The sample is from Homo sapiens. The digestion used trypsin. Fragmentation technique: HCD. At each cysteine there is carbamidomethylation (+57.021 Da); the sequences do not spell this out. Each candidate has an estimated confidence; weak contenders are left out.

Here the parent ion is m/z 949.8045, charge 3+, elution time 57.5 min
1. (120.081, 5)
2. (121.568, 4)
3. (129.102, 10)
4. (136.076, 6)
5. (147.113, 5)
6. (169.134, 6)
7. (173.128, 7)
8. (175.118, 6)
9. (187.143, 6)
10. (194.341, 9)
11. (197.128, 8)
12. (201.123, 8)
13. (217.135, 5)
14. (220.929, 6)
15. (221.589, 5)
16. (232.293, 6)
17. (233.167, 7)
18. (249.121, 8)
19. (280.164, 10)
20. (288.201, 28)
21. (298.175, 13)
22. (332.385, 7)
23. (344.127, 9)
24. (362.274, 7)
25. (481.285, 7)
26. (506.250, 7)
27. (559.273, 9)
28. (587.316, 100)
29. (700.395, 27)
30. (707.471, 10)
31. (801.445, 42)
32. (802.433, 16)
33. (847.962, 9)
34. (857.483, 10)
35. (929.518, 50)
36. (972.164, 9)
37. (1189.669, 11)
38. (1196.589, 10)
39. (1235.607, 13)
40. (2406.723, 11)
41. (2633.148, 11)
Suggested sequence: ELAQNASSDTPMDPVTFIQTLPSDLR picked at isotope +1
Confidence: good, 85%
Other possibilities: other (speculative, 15%)
Modified residues: none
Molecular formula: C122H196N32O44S
Calculated mass: 2845.3804 Da
Intensity explained: 62%
Cleavages seen: 7 of 25
Protein match: E3 ubiquitin-protein ligase HUWE1 (HUWE1, Q7Z6Z7)
Precursor neutral mass: 2846.392 Da (M+1 peak)
Stretches of unproven order: E1-T16, F17-I18, P22-D24
Peaks accounted for: y1+ 175.12 | y2+ 288.20 | y5+ 587.32 | y6+ 700.40 | y7+ 801.45 | y8+ 929.52 | y10+ 1189.67 | internal-PV-CO 169.13 | internal-VT-CO 173.13 | internal-PV 197.13 | internal-VT 201.12 | internal-TF 249.12 | internal-PVT-H2O 280.16 | internal-PVT 298.18 | internal-PMD 344.13 | Imm-F 120.08